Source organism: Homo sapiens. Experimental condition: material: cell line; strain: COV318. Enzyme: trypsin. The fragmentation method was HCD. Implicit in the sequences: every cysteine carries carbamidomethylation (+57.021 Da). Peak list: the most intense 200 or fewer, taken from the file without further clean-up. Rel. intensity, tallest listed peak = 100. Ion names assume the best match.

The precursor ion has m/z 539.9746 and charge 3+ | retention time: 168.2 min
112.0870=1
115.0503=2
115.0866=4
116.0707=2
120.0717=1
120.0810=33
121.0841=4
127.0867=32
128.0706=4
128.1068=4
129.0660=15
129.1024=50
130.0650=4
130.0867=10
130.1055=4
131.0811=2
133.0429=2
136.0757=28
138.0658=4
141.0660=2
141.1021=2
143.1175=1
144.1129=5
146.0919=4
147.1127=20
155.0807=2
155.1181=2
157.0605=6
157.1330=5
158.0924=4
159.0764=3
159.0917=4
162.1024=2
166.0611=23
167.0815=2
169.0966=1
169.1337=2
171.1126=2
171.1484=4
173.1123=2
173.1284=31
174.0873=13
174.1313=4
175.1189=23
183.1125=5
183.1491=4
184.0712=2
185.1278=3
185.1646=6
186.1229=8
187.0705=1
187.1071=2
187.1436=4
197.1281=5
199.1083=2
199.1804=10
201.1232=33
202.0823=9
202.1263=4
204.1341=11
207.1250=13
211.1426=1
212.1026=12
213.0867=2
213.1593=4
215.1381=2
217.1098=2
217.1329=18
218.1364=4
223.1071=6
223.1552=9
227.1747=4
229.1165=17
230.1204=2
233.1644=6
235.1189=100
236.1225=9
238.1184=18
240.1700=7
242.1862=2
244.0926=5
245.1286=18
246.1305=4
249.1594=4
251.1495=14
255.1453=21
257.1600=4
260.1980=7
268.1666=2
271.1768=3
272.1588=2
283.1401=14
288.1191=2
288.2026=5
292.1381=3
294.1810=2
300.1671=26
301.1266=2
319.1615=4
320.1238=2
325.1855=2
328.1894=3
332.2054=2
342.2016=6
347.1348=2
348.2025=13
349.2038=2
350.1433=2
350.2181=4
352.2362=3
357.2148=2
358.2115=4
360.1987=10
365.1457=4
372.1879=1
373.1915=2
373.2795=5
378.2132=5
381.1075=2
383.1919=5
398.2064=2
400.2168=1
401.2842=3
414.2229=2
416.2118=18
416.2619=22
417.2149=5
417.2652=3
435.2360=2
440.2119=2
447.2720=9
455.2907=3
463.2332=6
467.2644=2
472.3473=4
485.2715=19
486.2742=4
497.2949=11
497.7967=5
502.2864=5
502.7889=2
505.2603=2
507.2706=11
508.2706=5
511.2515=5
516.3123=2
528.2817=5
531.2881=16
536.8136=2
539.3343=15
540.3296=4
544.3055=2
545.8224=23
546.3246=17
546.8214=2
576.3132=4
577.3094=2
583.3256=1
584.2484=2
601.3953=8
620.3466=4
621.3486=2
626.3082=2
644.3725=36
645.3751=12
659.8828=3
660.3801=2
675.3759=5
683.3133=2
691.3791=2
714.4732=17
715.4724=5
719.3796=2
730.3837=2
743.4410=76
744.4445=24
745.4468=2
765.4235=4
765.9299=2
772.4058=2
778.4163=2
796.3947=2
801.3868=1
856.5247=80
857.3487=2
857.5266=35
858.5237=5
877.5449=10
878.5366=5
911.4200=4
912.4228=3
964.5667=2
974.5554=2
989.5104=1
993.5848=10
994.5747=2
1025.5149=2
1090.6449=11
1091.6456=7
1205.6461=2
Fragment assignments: y1 (175.1189), y2 (288.2026), y3 (416.2619), y4 (531.2881), y5 (644.3725), y6 (743.4410), y7 (856.5247), y8 (993.5848), y8^2 (497.2949), y9 (1090.6449), y9^2 (545.8224), y11^2 (659.8828), b1 (115.0503), b3 (300.1671), b5 (528.2817), y1-17 (158.0924), y2-17 (271.1768), y9-18^2 (536.8136), b3-17 (283.1401), b5-17 (511.2515), int. VLD (328.1894), int. PHL (348.2025), int. DPH (350.1433), int. HLV (350.2181), int. KLD (357.2148), int. PHLV (447.2720), int. LDPH (463.2332), imm. R-17 (112.0870), int. PHL+i (349.2038), y3+i (417.2652), y8^2+i (497.7967), y9^2+i (546.3246), y9^2+2i (546.8214), y5+i (645.3751), y11^2+i (660.3801), y6+i (744.4445), y6+2i (745.4468), y7+i (857.5266), y7+2i (858.5237), y9+i (1091.6456)
Assignment: [+43.0058]-AGKLDPHLVLDQLR
Confidence in the match: very strong
PTMs: carbamylation on the N-terminus | Elemental formula: C71H120N22O21 | Backbone bonds with an ion: 11 of 13 | Measured neutral mass: 1616.902 Da